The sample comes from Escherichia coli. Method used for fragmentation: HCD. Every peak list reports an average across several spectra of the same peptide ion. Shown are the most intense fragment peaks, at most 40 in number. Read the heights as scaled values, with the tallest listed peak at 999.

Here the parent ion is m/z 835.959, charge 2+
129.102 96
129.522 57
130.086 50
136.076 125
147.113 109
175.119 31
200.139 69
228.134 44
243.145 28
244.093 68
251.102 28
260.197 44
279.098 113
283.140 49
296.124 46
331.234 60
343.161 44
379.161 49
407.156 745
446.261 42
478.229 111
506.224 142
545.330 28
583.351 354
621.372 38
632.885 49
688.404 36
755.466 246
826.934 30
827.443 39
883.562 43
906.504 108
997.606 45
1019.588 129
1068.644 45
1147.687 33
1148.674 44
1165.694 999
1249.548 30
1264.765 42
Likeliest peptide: YDQVPANKPIVDAIK (prob. 99%)
Modifications: none
Theoretical neutral mass: 1669.9039 Da
Order not shown by the fragments: Y1-D2, P9-I10
Peak labels: y1-H2O (129.102) | y1-NH3 (130.086) | Y immonium (136.076) | y1 (147.113) | QV-CO internal (200.139) | QV internal (228.134) | NK internal (243.145) | DQ internal (244.093) | a2 (251.102) | y2 (260.197) | b2 (279.098) | PAN internal (283.140) | y3 (331.234) | DQV internal (343.161) | a3 (379.161) | b3 (407.156) | y4 (446.261) | a4 (478.229) | b4 (506.224) | y5 (545.330) | y11++ (583.351) | PANKPI internal (621.372) | y12++ (632.885) | y13-NH3++ (688.404) | y7 (755.466) | prec-NH3++ (827.443) | y8 (883.562) | y9 (997.606) | y10 (1068.644) | y11-H2O (1147.687) | y11-NH3 (1148.674) | y11 (1165.694) | y12 (1264.765)